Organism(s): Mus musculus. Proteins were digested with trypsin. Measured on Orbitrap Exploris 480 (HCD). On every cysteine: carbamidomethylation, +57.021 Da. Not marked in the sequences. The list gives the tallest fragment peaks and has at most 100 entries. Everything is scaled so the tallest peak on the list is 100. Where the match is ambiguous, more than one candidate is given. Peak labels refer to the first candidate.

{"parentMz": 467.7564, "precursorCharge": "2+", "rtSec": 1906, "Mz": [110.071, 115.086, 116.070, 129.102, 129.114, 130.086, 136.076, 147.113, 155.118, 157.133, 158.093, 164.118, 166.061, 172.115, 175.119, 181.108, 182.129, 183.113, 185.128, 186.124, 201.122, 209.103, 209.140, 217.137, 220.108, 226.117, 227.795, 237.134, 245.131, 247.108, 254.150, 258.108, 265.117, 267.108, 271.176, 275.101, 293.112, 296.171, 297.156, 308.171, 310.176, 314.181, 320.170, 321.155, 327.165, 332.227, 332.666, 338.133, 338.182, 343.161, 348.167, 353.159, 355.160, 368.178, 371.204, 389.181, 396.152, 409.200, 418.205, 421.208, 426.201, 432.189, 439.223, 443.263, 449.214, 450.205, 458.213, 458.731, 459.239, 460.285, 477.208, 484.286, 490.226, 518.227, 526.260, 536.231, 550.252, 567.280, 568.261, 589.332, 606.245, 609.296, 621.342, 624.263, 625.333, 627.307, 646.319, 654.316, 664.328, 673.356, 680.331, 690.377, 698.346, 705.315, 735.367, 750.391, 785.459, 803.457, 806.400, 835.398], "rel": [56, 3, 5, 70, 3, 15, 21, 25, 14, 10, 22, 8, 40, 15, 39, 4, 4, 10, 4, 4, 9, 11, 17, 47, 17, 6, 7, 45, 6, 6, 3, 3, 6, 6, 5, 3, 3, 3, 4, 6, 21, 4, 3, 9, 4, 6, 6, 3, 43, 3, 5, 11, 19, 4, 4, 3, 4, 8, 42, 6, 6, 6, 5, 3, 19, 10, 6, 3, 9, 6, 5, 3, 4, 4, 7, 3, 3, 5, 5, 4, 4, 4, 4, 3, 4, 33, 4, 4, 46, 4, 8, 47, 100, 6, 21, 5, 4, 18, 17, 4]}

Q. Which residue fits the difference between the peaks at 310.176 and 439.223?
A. The gap equals 129.047 and corresponds to glutamate (E), which has a residue mass of 129.043.

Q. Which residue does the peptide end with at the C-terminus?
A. It is lysine (K).

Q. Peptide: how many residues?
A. 9 residues long.

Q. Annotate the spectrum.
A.
129.102 → y(1)-H2O+
130.086 → y(1)-NH3+
136.076 → imm. Y
147.113 → y(1)+
182.129 → b(2)-H2O+
183.113 → b(2)-NH3+
254.150 → b(3)-NH3+
271.176 → b(3)+
310.176 → y(2)+
332.666 → y(6)++
421.208 → y(3)-H2O+
439.223 → y(3)+
459.239 → precursor-NH3++
550.252 → y(5)-NH3+
567.280 → y(5)+
625.333 → b(7)+
646.319 → y(6)-H2O+
664.328 → y(6)+
735.367 → y(7)+
806.400 → y(8)+

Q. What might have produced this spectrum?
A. KAAPGAEYK [fairly confident, 90%]
Likely interfering peptide: VHATSTYR/2 at m/z 467.74, with y(1)+ 175.119, b(2)+ 237.134, b(3)+ 308.171, y(2)+ 338.182, y(4)+ 526.260, y(5)+ 627.307, y(6)+ 698.346